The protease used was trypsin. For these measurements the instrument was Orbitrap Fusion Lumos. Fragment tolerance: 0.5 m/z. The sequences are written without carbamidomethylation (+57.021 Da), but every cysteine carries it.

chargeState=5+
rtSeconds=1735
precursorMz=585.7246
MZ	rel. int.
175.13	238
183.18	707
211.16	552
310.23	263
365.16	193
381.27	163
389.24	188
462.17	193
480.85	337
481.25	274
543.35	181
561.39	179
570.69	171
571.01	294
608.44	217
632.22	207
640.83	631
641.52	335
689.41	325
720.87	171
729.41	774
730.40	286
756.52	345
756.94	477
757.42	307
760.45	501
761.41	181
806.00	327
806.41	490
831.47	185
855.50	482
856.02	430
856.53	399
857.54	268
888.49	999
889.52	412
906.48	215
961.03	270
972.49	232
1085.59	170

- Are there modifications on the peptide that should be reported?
  No, none to report.

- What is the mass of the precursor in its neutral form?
  A neutral mass of 2923.587 Da follows from (m/z − 1.00728) × 5.

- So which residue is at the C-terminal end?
  Arginine, written R.

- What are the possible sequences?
  EAVAHAQAAGVPIVVAINKIDKPGADVDR
Confidence in the match: 99%

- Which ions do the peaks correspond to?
  175.13 → y1
183.18 → b2-H2O
365.16 → y7++
389.24 → y3
543.35 → y10++
561.39 → b6-H2O
571.01 → y16+++
632.22 → y6
640.83 → y18+++
689.41 → b7-H2O
720.87 → y13++
729.41 → y7
730.40 → y7 iso1
756.52 → y14++
760.45 → b8-H2O
806.41 → y15++
831.47 → b9-H2O
855.50 → y16++
888.49 → b10-H2O
889.52 → b10-H2O iso1
906.48 → b10
961.03 → y18++
972.49 → y9
1085.59 → y10

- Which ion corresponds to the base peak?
  The m/z 888.49 peak is b10-H2O, meaning the first 10 residues (EAVAHAQAAG), charge 1+ after loss of water.

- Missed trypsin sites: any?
  1 missed, following K19.

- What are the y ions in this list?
  y1, y3, y6, y7, y9, y10, y13, y14, y15, y16 and y18.

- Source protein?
  Translation initiation factor IF-2, chloroplastic (CHLRE_07g341850v5, A0A2K3DKN2), residues 535 to 563.